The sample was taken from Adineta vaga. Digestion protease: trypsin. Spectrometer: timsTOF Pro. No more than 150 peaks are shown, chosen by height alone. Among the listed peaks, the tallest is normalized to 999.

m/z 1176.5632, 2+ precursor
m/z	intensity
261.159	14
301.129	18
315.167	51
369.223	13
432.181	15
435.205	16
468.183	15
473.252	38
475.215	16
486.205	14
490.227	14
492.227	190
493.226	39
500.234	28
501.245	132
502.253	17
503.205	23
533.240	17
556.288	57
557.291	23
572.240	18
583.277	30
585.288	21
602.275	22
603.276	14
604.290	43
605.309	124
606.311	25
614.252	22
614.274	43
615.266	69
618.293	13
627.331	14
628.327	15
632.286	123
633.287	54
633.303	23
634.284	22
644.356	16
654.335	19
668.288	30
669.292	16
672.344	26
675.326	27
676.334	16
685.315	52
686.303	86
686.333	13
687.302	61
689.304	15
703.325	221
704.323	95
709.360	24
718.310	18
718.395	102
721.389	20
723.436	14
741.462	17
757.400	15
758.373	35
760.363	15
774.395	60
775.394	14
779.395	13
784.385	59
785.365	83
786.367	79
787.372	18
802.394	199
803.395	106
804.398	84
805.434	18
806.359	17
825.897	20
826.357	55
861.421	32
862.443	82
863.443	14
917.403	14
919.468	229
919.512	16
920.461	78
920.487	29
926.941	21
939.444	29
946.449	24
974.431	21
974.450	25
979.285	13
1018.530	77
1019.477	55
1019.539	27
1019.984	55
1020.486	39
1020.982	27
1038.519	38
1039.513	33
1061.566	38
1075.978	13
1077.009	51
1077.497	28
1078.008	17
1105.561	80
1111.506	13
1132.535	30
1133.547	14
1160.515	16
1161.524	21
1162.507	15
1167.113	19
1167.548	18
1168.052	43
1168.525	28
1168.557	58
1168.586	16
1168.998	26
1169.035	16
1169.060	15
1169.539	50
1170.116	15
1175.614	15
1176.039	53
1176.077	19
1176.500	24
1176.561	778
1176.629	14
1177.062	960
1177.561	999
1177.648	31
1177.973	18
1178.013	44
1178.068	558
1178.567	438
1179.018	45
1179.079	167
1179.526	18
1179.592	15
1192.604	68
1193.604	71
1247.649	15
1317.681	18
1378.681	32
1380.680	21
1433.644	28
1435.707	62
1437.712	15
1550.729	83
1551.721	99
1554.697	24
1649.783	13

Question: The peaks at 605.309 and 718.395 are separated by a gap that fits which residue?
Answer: Gap 113.086: leucine or isoleucine (L/I), residue mass 113.084.

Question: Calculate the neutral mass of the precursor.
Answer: 2351.112 Da, i.e. (m/z − 1.00728) × 2.

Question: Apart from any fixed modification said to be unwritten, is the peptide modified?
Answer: Yes, the following: carbamidomethylation on C20.

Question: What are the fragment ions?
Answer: precursor++ M+2 at 1177.561, precursor++ M+1 at 1177.062, precursor++ at 1176.561, y9 at 919.468, y4 at 492.227, y5 at 605.309, y6 at 718.395, b6-H2O at 686.303, b7-H2O at 785.365, y8 at 862.443, y11 at 1105.561, b7-H2O M+1 at 786.367, y10 at 1018.530, y12 M+1 at 1193.604, b5-H2O at 615.266, y12 at 1192.604, y14 at 1435.707, b6-H2O M+1 at 687.302, precursor-NH3++ M+1 at 1168.557, internal GGSL at 315.167, precursor-NH3++ at 1168.052, y4 M+1 at 493.226, y13 at 1378.681, b13 at 1433.644, y10 M+1 at 1019.539, y5 M+1 at 606.311, a9 at 946.449, y14-H2O++ at 709.360, b9 at 974.431, b10 M+1 at 1161.524, y7 at 805.434, precursor-H2O++ at 1167.548, b7-H2O M+2 at 787.372, y3 at 435.205, b10 at 1160.515, y8 M+1 at 863.443, b8 at 917.403

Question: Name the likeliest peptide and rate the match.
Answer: SLDWMAVNGWSSVGGSLLGC[Carbamidomethyl]QK (confident)

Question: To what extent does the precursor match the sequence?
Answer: Calculated m/z: 1176.5592; error: +3.4 ppm.

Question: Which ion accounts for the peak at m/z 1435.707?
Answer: m/z 1435.707 is labelled y14, which refers to the last 14 residues (GWSSVGGSLLGCQK), charge 1+.